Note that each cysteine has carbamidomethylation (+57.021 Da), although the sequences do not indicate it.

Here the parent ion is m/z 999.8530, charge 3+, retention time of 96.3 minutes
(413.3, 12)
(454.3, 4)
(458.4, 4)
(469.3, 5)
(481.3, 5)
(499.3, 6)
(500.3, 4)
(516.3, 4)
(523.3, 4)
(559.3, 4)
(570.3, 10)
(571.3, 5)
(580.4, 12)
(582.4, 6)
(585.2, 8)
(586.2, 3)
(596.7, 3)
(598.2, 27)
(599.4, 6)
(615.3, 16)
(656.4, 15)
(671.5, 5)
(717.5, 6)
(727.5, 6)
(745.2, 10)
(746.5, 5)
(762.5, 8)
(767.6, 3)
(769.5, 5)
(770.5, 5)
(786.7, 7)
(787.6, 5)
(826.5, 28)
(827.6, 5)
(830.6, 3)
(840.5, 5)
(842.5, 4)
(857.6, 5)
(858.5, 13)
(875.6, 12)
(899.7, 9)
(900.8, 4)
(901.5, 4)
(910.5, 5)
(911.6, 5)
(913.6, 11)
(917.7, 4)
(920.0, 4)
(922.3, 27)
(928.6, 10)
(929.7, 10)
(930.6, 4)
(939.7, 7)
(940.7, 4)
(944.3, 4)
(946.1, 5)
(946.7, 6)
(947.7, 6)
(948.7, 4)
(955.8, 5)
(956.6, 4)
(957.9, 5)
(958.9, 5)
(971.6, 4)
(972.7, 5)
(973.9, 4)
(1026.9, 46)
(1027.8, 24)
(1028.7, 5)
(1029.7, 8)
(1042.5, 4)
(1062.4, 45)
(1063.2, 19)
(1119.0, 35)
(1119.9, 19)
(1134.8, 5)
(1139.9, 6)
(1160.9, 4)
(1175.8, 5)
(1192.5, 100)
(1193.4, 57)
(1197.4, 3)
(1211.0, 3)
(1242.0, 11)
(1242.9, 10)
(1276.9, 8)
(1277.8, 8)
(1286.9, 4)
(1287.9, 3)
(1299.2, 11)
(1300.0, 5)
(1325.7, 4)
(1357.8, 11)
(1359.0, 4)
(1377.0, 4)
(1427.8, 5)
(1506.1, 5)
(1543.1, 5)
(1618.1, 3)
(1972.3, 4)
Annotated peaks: [(413.3, "y3 +THR"), (585.2, "y5 +GD"), (656.4, "y6 +A"), (769.5, "y7 +L"), (826.5, "y8 +G"), (939.7, "y9 +L"), (1139.9, "y11 +LS"), (1286.9, "y12 +M[Oxidation]"), (1357.8, "y13 +A"), (1026.9, "y21²⁺"), (1062.4, "y22²⁺ +A"), (1119.0, "y23²⁺ +L"), (1192.5, "y24²⁺ +F"), (1242.0, "y25²⁺ +V"), (1299.2, "y26²⁺ +N"), (516.3, "b6"), (615.3, "b7 +V"), (875.6, "b9 +FL"), (946.7, "b10 +A"), (499.3, "b6-NH3"), (857.6, "b9-H2O"), (858.5, "b9-NH3"), (928.6, "y19²⁺ or b10-H2O"), (586.2, "y5 iso1"), (827.6, "y8 iso1"), (940.7, "y9 iso1"), (1287.9, "y12 iso1")]
Rank 1: AGSADNVFLAPVGVSAALAM[Oxidation]LSLGLAGDTHR (0.98)
Modified residues: oxidation on M20 | Elemental formula: C130H213N37O42S | Source protein: Serpin family D member 1 (SERPIND1, A0AC11CQF9) | Location: 143-173 | Species: Ovis aries | Neutral mass: 2996.537 Da | Stretches of unproven order: A1-D5, P11-L18, L21-S22, G27-D28, T29-R31

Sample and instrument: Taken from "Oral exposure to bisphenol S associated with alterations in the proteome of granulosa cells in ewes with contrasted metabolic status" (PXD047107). Source species: Ovis aries. The sample: strain: Ile-de-France; material: granulosa cells from preovulatory follicles; fraction: gel band 1. Proteolysis: trypsin. Note that the instrument was LTQ Orbitrap Velos. Fragment masses are of low resolution, good to about 0.5 m/z.